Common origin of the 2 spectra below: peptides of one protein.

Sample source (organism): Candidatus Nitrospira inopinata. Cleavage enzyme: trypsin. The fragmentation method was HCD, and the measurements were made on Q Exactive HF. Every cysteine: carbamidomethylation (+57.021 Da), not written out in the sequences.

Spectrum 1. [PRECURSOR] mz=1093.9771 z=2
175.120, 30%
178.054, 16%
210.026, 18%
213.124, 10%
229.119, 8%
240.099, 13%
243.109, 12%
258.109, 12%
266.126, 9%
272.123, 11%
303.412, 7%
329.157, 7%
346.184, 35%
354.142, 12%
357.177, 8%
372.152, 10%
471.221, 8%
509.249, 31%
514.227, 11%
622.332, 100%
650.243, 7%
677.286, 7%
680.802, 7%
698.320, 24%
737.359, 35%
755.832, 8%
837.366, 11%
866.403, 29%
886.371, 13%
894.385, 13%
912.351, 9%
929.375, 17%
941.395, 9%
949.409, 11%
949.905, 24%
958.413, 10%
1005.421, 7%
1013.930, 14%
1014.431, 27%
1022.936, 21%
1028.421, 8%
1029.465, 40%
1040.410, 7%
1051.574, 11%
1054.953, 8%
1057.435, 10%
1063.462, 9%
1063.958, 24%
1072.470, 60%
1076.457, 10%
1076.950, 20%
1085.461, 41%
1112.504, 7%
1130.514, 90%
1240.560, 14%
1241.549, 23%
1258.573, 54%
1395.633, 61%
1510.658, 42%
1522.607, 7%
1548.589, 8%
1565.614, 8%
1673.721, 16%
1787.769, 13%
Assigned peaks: y1+ +R (175.12), y3+ +GN (346.18), y4+ +Y (509.25), y5+ +L (622.33), y6+ +D (737.36), y7+ +E (866.40), y8+ +Y (1029.47), y9+ +T (1130.51), y10+ +Q (1258.57), y11+ +H (1395.63), y11++ (698.32), y12+ +D (1510.66), y12++ (755.83), y13+ +Y (1673.72), y13++ (837.37), y14+ +N (1787.77), y14++ (894.39), y15++ +Q (958.41), y16++ +E (1022.94), b2+ +[Carbamyl]-VE (272.12), b4+ +QN (514.23), b5+ +Y (677.29), b7+ +DH (929.38), b8+ +Q (1057.44), b12+ (1565.61), b15++ +LYG (949.91), y3-NH3+ (329.16), y9-H2O+ (1112.50), y10-H2O+ (1240.56), y10-NH3+ (1241.55), y15-H2O++ (949.41), y16-H2O++ (1013.93), y16-NH3++ (1014.43), b7-NH3+ (912.35), b8-NH3+ (1040.41), b12-NH3+ (1548.59), precursor-NH3++ (1085.46), int(DL) (229.12), int(EQ-H2O) (240.10), int(QN) (243.11), int(EQ) (258.11), int(HQ) (266.13), int(EQN-H2O) (354.14), int(EQN) (372.15)
Proposed peptide: [Carbamyl]-VEQNYDHQTYEDLYGNR, fairly confident

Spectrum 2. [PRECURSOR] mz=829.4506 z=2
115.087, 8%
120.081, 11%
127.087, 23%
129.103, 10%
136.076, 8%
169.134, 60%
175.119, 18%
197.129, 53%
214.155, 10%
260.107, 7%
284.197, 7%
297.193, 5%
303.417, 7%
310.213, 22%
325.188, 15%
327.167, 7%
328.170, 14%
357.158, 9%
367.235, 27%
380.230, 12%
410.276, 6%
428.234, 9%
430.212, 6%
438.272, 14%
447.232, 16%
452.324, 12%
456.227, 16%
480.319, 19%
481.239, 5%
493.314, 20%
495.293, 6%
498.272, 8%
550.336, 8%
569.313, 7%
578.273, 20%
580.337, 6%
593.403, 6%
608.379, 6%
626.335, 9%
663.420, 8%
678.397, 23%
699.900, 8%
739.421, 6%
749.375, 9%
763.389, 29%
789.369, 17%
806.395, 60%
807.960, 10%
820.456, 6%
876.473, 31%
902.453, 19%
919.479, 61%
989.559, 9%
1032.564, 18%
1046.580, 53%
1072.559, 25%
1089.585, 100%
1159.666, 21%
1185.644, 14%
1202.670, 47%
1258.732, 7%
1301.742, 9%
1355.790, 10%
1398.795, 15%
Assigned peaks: y1+ +R (175.12), y4+ +GNT (447.23), y5+ +M (578.27), y6+ +K[Carbamyl] (749.38), y7+ +G (806.40), y8+ +I (919.48), y9+ +I (1032.56), y10+ +G (1089.59), y11+ +L (1202.67), y12+ +V (1301.74), y13+ +P (1398.80), y13++ (699.90), b3+ +AGM (260.11), b4+ +P (357.16), b5+ +V (456.23), b6+ +L (569.31), b7+ +G (626.34), b8+ +I (739.42), y7-NH3+ (789.37), y8-NH3+ (902.45), y10-NH3+ (1072.56), y11-NH3+ (1185.64), a5+ (428.23), int(PV-CO) (169.13), int(PV) (197.13), int(LGI) (284.20), int(PVL) (310.21), int(MPV) (328.17), int(PVLG) (367.24), int(PVLGI) (480.32), int(PVLGII) (593.40)
Proposed peptide: AGMPVLGIIGK[Carbamyl]MGNTR, fairly confident

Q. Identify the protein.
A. Nitrite oxidoreductase, alpha subunit (nxrA, A0A0S4KRS1).

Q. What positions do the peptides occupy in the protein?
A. VEQNYDHQTYEDLYGNR (89-105), AGMPVLGIIGKMGNTR (226-241).

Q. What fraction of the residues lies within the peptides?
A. 33 of 1145 residues (3%).